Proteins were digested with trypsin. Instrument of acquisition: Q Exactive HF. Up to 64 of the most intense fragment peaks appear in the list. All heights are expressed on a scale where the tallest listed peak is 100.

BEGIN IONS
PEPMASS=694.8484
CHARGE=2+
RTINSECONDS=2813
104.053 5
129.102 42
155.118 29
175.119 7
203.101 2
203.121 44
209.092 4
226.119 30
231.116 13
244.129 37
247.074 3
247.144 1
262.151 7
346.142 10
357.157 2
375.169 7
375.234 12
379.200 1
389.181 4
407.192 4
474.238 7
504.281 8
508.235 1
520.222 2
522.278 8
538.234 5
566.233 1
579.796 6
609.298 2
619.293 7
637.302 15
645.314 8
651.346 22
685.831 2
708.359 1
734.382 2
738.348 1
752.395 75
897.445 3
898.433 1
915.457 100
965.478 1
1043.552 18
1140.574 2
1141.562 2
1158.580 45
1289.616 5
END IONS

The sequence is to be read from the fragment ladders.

Precursor at m/z 694.8484 and 2+, hence neutral mass 1387.682 Da.

Reading the y ions from the C-terminus, with water plus a proton (19.018) as the start:
y1 175.119: +156.101 = R
y2 262.151: +87.032 = S
y3 375.234: +113.083 = L/I
y4 504.281: +129.047 = E
y5 651.346: +147.065 = F
y6 752.395: +101.049 = T
y7 915.457: +163.062 = Y
y8 1043.552: +128.095 = K
y9 1158.580: +115.028 = D
y10 1289.616: +131.036 = M
Between the last y ion and the whole peptide (MH+): 99.07 = V

b ladder, read from the N-terminal end, beginning with a proton (1.007):
b2 231.116: +230.109 = tentatively E + T, or M + V, order unknown
b3 346.142: +115.026 = D
b4 474.238: +128.096 = K
b5 637.302: +163.064 = Y
b6 738.348: +101.046 = T

Answer: the peptide is VMDKYTFELSR, with calculated mass 1387.681 Da. The steps do not tell L from I, so the letters chosen there are not shown by the ladders.

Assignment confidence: 99%
Peak identities: {"104.053": "immonium M", "175.119": "y1", "203.121": "a2", "231.116": "b2", "244.129": "int(DK)", "247.074": "int(MD)", "262.151": "y2", "346.142": "b3", "375.169": "int(MDK)", "375.234": "y3", "407.192": "int(DKY)", "474.238": "b4", "504.281": "y4", "522.278": "y8++", "538.234": "int(MDKY)", "579.796": "y9++", "619.293": "b5-H2O", "637.302": "b5", "645.314": "y10++", "651.346": "y5", "734.382": "y6-H2O", "738.348": "b6", "752.395": "y6", "897.445": "y7-H2O", "898.433": "y7-NH3", "915.457": "y7", "1043.552": "y8", "1140.574": "y9-H2O", "1141.562": "y9-NH3", "1158.580": "y9", "1289.616": "y10"}